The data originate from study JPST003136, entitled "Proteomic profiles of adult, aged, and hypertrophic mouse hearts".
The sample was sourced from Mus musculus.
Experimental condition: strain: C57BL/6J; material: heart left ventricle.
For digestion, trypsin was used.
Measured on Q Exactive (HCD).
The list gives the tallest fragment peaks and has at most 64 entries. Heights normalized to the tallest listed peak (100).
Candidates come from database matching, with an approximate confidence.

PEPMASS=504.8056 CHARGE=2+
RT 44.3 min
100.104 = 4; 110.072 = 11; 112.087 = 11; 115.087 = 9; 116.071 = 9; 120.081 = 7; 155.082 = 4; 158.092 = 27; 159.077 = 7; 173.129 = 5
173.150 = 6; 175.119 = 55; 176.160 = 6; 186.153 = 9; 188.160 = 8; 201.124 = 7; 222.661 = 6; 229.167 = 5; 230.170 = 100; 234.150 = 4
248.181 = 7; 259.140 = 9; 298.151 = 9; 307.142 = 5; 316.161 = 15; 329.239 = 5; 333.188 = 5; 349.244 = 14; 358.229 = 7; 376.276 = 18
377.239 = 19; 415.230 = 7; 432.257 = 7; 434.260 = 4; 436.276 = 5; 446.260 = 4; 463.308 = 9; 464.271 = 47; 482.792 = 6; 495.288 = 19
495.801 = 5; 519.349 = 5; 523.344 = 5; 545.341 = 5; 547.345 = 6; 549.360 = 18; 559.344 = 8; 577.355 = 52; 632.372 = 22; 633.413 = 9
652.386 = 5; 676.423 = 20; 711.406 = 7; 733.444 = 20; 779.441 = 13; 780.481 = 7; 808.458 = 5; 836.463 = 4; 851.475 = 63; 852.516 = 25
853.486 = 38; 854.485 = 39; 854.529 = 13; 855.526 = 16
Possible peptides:
  (tmt)-FSIVGTR, 0.99
Molecular formula: C43[13C]4H78N11[15N]O12
Monoisotopic mass: 1007.5967 Da
Error: -0.0 ppm
Bond coverage: 6 of 6
Species: Mus musculus
Measured neutral mass: 1007.597 Da
Order not shown by the fragments: none
Matched peaks:
230.170	whole tag
175.119	y1
577.355	b3
464.271	b2
158.092	y1-NH3
632.372	y6
733.444	b5
676.423	b4
377.239	b1
549.360	a3
316.161	y3-NH3
349.244	a1
112.087	immonium R-NH3
259.140	y2-NH3
559.344	b3-H2O
432.257	y4
415.230	y4-NH3
120.081	immonium F
333.188	y3
436.276	a2
495.801	parent-H2O²⁺
545.341	y5
446.260	b2-H2O